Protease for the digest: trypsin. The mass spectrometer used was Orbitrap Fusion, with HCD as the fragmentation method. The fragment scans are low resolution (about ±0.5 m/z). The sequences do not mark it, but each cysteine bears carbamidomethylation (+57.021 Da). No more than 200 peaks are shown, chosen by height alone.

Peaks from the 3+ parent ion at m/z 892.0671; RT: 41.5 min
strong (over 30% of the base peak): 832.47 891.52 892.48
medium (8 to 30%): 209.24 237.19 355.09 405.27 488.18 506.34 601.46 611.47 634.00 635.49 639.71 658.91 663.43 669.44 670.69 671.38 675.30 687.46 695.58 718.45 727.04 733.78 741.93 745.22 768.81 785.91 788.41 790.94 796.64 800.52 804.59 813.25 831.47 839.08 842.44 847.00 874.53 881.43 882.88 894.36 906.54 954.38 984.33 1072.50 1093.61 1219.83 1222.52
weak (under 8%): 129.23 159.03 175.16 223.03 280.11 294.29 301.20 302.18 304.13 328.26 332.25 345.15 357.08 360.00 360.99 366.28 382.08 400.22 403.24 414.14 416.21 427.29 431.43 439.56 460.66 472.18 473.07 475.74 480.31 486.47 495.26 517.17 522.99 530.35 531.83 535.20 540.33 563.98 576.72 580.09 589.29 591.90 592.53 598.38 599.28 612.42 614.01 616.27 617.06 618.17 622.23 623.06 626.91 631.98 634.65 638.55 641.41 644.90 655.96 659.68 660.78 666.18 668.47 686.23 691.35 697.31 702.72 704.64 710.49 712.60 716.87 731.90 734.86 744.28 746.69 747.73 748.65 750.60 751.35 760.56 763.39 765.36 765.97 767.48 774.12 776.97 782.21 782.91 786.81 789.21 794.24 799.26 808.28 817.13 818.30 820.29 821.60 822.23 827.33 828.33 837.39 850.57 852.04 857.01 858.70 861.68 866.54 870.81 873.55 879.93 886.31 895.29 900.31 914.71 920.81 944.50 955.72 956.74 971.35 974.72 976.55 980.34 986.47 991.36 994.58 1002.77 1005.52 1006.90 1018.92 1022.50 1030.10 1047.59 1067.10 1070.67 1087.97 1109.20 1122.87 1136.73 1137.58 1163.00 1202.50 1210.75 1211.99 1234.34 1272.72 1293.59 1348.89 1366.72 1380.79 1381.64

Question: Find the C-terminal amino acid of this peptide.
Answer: Arginine, i.e. R.

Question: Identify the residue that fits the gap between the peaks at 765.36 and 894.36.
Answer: That is a gap of 129.00, so it matches glutamate (E) (residue mass 129.04).

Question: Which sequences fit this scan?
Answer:
#1 HVLCEKPMANNSAEAQEMVEACR (prob. 99%)

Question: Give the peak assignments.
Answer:
175.16 → y1
535.20 → y4
765.36 → y6
894.36 → y7
1022.50 → y8
1093.61 → y9
1222.52 → y10
1293.59 → y11
954.38 → y17²⁺
1163.00 → y20²⁺
1219.83 → y21²⁺
237.19 → b2
767.48 → b6
1381.64 → b12
727.04 → b13²⁺
955.72 → b17²⁺
1070.67 → b19²⁺
209.24 → a2
895.29 → y7 M+1

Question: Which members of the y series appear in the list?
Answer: y1, y4, y6, y7, y8, y9, y10, y11, y17, y20 and y21.